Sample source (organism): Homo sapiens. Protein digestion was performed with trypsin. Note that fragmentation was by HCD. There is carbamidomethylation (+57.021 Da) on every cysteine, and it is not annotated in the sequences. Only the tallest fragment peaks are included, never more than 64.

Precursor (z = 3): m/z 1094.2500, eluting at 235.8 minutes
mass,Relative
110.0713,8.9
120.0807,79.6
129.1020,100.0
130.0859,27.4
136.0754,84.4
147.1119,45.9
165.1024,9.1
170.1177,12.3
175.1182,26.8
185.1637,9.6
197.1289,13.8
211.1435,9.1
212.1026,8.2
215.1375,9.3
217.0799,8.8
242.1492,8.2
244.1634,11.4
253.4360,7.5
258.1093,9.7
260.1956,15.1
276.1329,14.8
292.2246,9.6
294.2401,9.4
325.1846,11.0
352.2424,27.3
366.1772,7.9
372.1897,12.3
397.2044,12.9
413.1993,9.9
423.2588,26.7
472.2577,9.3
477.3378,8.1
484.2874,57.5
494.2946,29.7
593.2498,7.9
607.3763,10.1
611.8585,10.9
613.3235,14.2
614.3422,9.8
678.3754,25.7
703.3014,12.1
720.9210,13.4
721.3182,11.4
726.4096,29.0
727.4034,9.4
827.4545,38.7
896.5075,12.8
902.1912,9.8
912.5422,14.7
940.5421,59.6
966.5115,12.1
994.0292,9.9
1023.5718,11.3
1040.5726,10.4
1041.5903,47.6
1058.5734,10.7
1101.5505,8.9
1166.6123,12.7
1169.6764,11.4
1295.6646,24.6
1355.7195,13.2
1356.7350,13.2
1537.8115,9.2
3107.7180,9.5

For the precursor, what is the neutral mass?
The calculation (m/z − 1.00728) × 3 returns 3279.728 Da.

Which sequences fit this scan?
#1 RVLDELTLTKADLEM[Oxidation]QIESLTEELAYLK	secure, 99%

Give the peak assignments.
120.0807 [b2-NH3++], 129.1020 [y1-H2O], 130.0859 [y1-NH3], 136.0754 [Imm-Y], 147.1119 [y1], 197.1289 [internal-LT-H2O], 215.1375 [internal-LT], 217.0799 [internal-ES], 242.1492 [internal-QI], 260.1956 [y2], 423.2588 [y3], 484.2874 [b4], 494.2946 [y4], 607.3763 [y5], 611.8585 [b11-H2O++], 613.3235 [b5], 678.3754 [b12++], 726.4096 [b6], 827.4545 [b7], 912.5422 [a8], 940.5421 [b8], 966.5115 [y8], 1023.5718 [b9-H2O], 1041.5903 [b9], 1101.5505 [b19++], 1166.6123 [y10], 1169.6764 [b10], 1295.6646 [y11]

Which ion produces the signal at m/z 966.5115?
At m/z 966.5115 the ion is y8, which denotes the last 8 residues (TEELAYLK), charge 1+.

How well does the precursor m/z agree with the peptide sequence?
Since the calculated m/z is 1094.2459, the error works out to +3.7 ppm.

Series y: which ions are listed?
y1, y2, y3, y4, y5, y8, y10 and y11.